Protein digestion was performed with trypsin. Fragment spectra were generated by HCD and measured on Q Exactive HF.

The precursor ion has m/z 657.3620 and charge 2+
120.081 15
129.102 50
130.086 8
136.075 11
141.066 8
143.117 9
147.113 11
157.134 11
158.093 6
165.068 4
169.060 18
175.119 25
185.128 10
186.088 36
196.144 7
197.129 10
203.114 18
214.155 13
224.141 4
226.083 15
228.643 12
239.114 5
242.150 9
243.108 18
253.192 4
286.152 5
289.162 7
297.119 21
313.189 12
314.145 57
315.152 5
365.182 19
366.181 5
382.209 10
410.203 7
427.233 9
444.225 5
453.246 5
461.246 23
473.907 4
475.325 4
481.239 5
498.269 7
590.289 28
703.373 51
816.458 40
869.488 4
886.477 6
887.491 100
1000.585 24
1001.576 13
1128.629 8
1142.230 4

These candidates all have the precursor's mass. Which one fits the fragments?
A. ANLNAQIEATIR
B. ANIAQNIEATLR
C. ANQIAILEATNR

Option C.

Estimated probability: 99%
Fragment annotation: 157.134 (internal IA-CO); 158.093 (a2); 169.060 (b2-NH3); 175.119 (y1); 185.128 (internal IA); 186.088 (b2); 214.155 (internal QI-CO); 242.150 (internal QI); 243.108 (internal NQ); 286.152 (a3); 289.162 (y2); 297.119 (b3-NH3); 313.189 (internal QIA); 314.145 (b3); 410.203 (b4-NH3); 427.233 (b4); 444.225 (y4-NH3); 461.246 (y4); 481.239 (b5-NH3); 498.269 (b5); 590.289 (y5); 703.373 (y6); 816.458 (y7); 869.488 (y8-H2O); 887.491 (y8); 1000.585 (y9); 1128.629 (y10)